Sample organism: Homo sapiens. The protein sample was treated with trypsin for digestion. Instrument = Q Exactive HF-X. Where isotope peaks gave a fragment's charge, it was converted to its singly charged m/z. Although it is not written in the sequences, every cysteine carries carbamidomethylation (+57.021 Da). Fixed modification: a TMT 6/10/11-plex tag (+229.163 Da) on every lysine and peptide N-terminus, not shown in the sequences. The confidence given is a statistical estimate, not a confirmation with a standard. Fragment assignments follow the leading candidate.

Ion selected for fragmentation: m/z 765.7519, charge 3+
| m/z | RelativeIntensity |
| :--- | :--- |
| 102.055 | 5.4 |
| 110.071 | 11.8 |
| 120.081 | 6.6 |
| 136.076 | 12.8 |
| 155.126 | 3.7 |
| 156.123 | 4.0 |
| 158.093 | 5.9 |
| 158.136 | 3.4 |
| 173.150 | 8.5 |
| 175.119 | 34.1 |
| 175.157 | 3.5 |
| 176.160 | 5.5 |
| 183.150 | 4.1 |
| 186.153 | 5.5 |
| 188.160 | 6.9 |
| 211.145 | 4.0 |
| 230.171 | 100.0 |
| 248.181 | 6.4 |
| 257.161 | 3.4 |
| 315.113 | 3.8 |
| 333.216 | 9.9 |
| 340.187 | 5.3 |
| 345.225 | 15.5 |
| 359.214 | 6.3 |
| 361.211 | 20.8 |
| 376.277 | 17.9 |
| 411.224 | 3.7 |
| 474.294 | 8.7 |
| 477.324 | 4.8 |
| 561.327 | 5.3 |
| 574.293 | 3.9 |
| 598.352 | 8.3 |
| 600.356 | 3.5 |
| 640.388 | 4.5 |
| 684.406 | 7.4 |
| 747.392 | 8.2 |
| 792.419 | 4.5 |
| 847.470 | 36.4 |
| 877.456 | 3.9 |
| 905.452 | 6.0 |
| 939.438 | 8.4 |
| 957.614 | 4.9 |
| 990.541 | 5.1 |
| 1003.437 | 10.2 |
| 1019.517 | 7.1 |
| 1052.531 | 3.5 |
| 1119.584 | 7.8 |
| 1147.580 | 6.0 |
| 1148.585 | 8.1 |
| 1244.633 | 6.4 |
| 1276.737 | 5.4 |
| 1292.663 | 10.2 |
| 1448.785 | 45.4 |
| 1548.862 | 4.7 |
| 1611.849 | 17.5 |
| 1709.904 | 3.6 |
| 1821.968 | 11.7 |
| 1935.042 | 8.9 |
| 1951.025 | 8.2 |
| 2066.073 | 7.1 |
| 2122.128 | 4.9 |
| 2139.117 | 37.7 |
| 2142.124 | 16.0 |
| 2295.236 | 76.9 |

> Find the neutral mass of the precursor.
The calculation (m/z − 1.00728) × 3 returns 2294.234 Da.

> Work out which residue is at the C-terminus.
Arginine (R)

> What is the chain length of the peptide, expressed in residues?
Number of residues: 17.

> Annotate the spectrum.
230.17 whole tag | 2295.24 precursor | 1448.79 b10 | 847.47 y7 | 175.12 y1 | 361.21 b1 | 1611.85 b11 | 345.23 y3 | 136.08 Y immonium | 333.22 a1 | 1935.04 y16 | 474.29 b2 | 1951.03 b14 | 747.39 b5 | 684.41 y6 | 1019.52 y9 | 158.09 y1-17 | 102.06 E immonium | 1276.74 b8 | 340.19 internal-PLE | 561.33 b3 | 1548.86 y12 | 411.22 internal-PLEA | 257.16 y2-17

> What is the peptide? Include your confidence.
1) MLSGETAKGDYPLEAVR	99%

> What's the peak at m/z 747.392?
The peak at m/z 747.392 belongs to b5, i.e. the first 5 residues (MLSGE), charge 1+.